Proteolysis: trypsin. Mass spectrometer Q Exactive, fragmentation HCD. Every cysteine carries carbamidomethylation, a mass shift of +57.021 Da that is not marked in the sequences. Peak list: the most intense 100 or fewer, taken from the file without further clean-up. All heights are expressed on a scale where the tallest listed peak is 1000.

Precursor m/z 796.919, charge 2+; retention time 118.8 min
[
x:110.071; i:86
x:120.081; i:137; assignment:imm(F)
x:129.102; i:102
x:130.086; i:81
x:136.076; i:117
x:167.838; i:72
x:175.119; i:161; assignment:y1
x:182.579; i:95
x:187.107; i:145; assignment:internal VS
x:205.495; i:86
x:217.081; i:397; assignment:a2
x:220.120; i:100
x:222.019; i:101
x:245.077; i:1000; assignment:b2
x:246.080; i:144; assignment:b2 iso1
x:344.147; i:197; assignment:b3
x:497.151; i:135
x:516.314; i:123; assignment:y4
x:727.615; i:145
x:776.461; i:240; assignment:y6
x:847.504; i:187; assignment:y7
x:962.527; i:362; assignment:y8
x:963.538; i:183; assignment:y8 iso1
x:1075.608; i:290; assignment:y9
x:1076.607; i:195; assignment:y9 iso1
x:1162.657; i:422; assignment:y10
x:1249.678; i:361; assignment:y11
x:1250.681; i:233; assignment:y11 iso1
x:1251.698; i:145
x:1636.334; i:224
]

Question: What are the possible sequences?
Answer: DEVSSLDAFLDLIR
Chance of being right: 99%